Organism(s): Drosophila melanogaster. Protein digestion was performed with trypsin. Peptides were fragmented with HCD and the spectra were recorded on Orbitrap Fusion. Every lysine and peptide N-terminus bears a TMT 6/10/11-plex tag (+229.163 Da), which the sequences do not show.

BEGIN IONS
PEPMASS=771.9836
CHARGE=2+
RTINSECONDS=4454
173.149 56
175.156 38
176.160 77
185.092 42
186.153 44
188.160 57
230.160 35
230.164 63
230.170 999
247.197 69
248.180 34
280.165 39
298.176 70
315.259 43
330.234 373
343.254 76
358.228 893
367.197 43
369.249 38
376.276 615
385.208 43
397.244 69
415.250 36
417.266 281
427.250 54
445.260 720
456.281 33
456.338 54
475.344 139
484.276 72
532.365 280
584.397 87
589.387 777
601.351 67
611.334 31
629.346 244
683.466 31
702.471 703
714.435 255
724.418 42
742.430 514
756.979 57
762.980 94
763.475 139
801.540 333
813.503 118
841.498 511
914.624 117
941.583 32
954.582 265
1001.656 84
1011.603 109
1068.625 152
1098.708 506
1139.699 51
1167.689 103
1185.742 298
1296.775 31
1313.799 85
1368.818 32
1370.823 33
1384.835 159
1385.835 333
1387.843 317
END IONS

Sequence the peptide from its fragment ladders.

The precursor is at m/z 771.9836, its charge is 2+, and its neutral mass is 1541.953 Da.

For the y series, read from the C-terminus and start from water plus a proton (19.018):
y1 376.276: +357.258 = K(+229.16)
y2 475.344: +99.068 = V
y3 532.365: +57.021 = G
y4 589.387: +57.022 = G
y5 702.471: +113.084 = L/I
y6 801.540: +99.069 = V
y7 914.624: +113.084 = L/I
y8 1001.656: +87.032 = S
y9 1098.708: +97.052 = P
y10 1185.742: +87.034 = S
How far from the last y ion to MH+? 357.22 = Q with the terminal +229.16

The b ions, taken from the N-terminus, build up from a proton (1.007):
b1 358.228: +357.221 = Q with the terminal +229.16
b2 445.260: +87.032 = S
b4 629.346: +184.086 = a mass that would fit P + S
b5 742.430: +113.084 = L/I
b6 841.498: +99.068 = V
b7 954.582: +113.084 = L/I
b8 1011.603: +57.021 = G
b9 1068.625: +57.022 = G
b10 1167.689: +99.064 = V
Step from the final b ion to the whole peptide (MH+ - H2O): 357.26 = K(+229.16)

The matching sequence is QSPSLVLGGVK, which has a calculated mass of 1541.955 Da. Note that the steps do not separate L from I.

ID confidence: firm, 99%
Explained peaks: 376.276 = y1, 475.344 = y2, 532.365 = y3, 589.387 = y4, 702.471 = y5, 801.540 = y6, 914.624 = y7, 1001.656 = y8, 1098.708 = y9, 1185.742 = y10, 358.228 = b1, 445.260 = b2, 629.346 = b4, 742.430 = b5, 841.498 = b6, 954.582 = b7, 1011.603 = b8, 1068.625 = b9, 1167.689 = b10, 427.250 = b2-H2O, 611.334 = b4-H2O, 724.418 = b5-H2O, 330.234 = a1, 417.266 = a2, 601.351 = a4, 714.435 = a5, 813.503 = a6, 1139.699 = a10, 762.980 = p-H2O++, 763.475 = p-NH3++, 185.092 = internal SP, 280.165 = internal PSL-H2O, 298.176 = internal PSL, 385.208 = internal SPSL, 397.244 = internal PSLV, 230.170 = whole tag